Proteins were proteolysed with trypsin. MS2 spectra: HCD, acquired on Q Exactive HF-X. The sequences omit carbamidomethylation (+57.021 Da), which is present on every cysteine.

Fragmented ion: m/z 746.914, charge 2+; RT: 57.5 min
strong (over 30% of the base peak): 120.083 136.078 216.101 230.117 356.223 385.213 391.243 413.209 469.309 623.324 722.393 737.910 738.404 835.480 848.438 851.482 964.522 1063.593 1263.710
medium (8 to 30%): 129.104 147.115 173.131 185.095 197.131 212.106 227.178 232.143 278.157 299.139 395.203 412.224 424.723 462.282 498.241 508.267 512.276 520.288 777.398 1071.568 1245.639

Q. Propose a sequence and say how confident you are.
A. QTSIVEITIFEGR, probability 99%

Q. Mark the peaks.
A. 120.083 is immonium F | 212.106 is b2-18 | 230.117 is b2 | 232.143 is y2 | 299.139 is b3-18 | 412.224 is b4-18 | 413.209 is b4-17 | 512.276 is b5-17 | 722.393 is y6 | 737.910 is prec-18^2 | 738.404 is prec-17^2 | 835.480 is y7 | 964.522 is y8 | 1063.593 is y9 | 1263.710 is y11

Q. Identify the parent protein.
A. Pseudouridine synthase (MX635_04115, A0AAW8R9C4, Carnobacterium divergens), residues 174 to 186 (not unique: other genes encoding it, 1).

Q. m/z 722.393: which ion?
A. That's y6 at m/z 722.393, in other words the last 6 residues (TIFEGR), charge 1+.